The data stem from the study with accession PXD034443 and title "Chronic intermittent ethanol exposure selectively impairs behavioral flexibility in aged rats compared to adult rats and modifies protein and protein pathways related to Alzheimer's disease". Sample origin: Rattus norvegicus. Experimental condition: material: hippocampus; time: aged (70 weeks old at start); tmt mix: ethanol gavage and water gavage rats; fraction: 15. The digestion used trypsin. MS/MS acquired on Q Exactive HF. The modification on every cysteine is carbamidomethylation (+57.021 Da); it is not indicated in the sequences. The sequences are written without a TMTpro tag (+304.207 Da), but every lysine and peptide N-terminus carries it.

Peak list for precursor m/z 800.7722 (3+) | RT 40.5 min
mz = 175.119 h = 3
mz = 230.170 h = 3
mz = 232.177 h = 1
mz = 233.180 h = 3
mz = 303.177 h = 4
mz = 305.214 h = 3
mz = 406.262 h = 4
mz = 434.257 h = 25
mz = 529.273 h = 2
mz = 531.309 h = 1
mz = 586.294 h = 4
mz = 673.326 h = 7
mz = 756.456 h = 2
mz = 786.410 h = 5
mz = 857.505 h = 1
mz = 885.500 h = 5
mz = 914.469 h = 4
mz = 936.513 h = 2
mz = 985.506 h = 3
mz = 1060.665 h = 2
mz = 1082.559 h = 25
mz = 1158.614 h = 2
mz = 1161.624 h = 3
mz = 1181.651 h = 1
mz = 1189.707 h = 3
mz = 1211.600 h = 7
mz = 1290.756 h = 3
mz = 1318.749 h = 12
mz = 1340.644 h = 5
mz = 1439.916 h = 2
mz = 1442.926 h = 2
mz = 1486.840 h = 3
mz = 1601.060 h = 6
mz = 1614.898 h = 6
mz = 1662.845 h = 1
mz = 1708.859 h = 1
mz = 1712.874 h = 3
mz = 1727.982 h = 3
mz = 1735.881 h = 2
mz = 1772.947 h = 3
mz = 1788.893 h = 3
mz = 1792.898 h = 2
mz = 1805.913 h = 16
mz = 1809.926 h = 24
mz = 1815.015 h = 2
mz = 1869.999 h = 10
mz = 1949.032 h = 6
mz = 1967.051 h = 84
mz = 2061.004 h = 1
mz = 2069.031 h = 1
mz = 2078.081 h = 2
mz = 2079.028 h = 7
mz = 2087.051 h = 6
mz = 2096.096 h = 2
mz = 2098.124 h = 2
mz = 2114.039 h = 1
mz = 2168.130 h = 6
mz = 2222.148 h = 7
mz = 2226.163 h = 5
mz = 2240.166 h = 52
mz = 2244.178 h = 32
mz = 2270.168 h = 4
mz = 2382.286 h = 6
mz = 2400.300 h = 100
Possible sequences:
1. EPPKEEPAQLSGPEAGR: almost certain
Modified residues: only the fixed ones | Chemical formula: C92[13C]14H172N24[15N]4O34 | Theoretical neutral mass: 2399.2942 Da | Error: +0.2 ppm | Backbone bonds with an ion: 14 of 16 | Observed mass: 2399.295 Da | Stretches of unproven order: P13-E14, A15-G16
Fragment annotation: 175.119 [y1]; 303.177 [y3]; 529.273 [y5]; 586.294 [y6]; 673.326 [y7]; 786.410 [y8]; 914.469 [y9]; 985.506 [y10]; 1082.559 [y11]; 1211.600 [y12]; 1340.644 [y13]; 1772.947 [y14]; 1869.999 [y15]; 1967.051 [y16]; 434.257 [b1]; 531.309 [b2]; 1060.665 [b4]; 1189.707 [b5]; 1318.749 [b6]; 1486.840 [b8]; 1614.898 [b9]; 1727.982 [b10]; 1815.015 [b11]; 936.513 [b12^2]; 2098.124 [b14]; 1949.032 [y16-18]; 406.262 [a1]; 1290.756 [a6]; 2400.300 [parent]; 756.456 [int(PPKE)]; 885.500 [int(PPKEE)]; 305.214 [cleaved tag]